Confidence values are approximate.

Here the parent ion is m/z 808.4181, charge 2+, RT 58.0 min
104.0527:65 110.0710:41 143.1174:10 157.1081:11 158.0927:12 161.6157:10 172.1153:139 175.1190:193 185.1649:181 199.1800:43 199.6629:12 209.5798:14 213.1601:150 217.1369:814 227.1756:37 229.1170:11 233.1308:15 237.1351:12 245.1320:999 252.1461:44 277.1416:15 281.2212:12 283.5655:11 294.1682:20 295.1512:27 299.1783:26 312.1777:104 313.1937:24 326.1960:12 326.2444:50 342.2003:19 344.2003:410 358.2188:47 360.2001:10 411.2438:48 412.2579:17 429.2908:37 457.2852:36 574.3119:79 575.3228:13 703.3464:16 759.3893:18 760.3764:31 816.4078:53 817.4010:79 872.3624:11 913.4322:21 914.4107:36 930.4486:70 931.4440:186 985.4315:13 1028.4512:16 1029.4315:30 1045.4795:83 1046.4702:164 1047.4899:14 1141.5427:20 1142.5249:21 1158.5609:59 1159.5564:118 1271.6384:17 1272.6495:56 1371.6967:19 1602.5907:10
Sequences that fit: {"MIVILDNGGQ[Deamidated]YVHR": "more likely than not, 70%", "MIVILDN[Deamidated]GGQYVHR": "less likely, 30%"}
Too few site-determining ions to place the modification firmly.
Source protein: GMP synthase [glutamine-hydrolyzing] subunit A (guaAA, Q58970)
Protein positions: 1-14
Organism: Methanocaldococcus jannaschii
Neutral mass: 1614.822 Da
Interpreted peaks, assuming the first:
104.0527 65 imm(M)
110.0710 41 imm(H)
143.1174 10 none
157.1081 11 y1-H2O
158.0927 12 y1-NH3
161.6157 10 none
172.1153 139 none
175.1190 193 y1
185.1649 181 IV-CO internal
199.1800 43 IL-CO internal
199.6629 12 none
209.5798 14 none
213.1601 150 IV internal
217.1369 814 a2
227.1756 37 IL internal
229.1170 11 LD internal
233.1308 15 none
237.1351 12 VH internal
245.1320 999 b2
252.1461 44 none
277.1416 15 none
281.2212 12 none
283.5655 11 none
294.1682 20 y2-H2O
295.1512 27 y2-NH3
299.1783 26 none
312.1777 104 y2
313.1937 24 none
326.1960 12 b3-H2O
326.2444 50 IVI internal
342.2003 19 ILD internal
344.2003 410 b3
358.2188 47 none
360.2001 10 none
411.2438 48 y3
412.2579 17 none
429.2908 37 a4
457.2852 36 b4
574.3119 79 y4
575.3228 13 none
703.3464 16 y5
759.3893 18 none
760.3764 31 y6
816.4078 53 none
817.4010 79 y7
872.3624 11 none
913.4322 21 none
914.4107 36 y8-NH3
930.4486 70 none
931.4440 186 y8
985.4315 13 none
1028.4512 16 y9-H2O
1029.4315 30 y9-NH3
1045.4795 83 none
1046.4702 164 y9
1047.4899 14 none
1141.5427 20 y10-H2O
1142.5249 21 y10-NH3
1158.5609 59 none
1159.5564 118 y10
1271.6384 17 none
1272.6495 56 y11
1371.6967 19 y12
1602.5907 10 none

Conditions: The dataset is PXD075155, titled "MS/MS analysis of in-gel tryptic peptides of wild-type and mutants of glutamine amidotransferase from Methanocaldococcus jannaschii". Organism of origin: Methanocaldococcus jannaschii. The sample: material: purified recombinant glutamine amidotransferase, in-gel tryptic peptides; genotype: D110N substitution. Enzyme: trypsin. Analysis was carried out on Q Exactive HF.